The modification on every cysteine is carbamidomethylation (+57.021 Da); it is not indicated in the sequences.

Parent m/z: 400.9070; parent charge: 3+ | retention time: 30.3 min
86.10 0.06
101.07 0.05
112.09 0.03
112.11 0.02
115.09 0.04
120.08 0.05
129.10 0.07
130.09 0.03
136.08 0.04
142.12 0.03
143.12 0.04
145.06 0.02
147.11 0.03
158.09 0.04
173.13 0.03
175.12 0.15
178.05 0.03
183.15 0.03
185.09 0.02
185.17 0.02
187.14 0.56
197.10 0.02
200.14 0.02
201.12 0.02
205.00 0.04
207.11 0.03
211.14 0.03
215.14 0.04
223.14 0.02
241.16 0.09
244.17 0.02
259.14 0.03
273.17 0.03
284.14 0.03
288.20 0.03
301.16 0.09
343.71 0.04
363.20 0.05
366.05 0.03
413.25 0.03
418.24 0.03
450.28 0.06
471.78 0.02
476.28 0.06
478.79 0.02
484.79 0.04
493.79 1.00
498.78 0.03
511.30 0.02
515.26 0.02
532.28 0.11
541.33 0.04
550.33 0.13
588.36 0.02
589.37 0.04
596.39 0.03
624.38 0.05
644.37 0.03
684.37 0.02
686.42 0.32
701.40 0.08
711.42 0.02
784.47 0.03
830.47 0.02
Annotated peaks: 175.12 (y1 +R), 363.20 (y3 +ST), 476.28 (y4 +L), 589.37 (y5 +L), 686.42 (y6 +P), 343.71 (y6++), 450.28 (y8++ +GR), 493.79 (y9++ +S), 550.33 (y10++ +L), 215.14 (b2 +TL), 158.09 (y1-NH3), 259.14 (y2-NH3), 413.25 (y7-NH3++), 484.79 (y9-H2O++), 541.33 (y10-H2O++), 187.14 (a2), 145.06 (internal-SG), 173.13 (internal-LS-CO), 183.15 (internal-PL-CO), 201.12 (internal-LS), 211.14 (internal-PL), 301.16 (internal-SGR), 86.10 (L/I immonium), 112.09 (R-NH3 immonium)
Top hit: TLSGRPLLSTR [0.99]
Mods: none | Formula: C51H93N17O16 | Share of listed intensity explained: 68% | Bond coverage: 8 of 10 | Measured neutral mass: 1199.699 Da | Order not fixed by the main ion series: G4-R5, S9-T10

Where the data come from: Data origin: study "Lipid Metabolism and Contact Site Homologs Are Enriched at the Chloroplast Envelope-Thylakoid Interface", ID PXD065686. Sample organism: Lathyrus oleraceus. The sample: material: chloroplast membrane fraction; extract: sucrose gradient membrane fraction, in-gel tryptic digest. Proteins were cut into peptides with trypsin. The instrument in this experiment was Orbitrap Eclipse.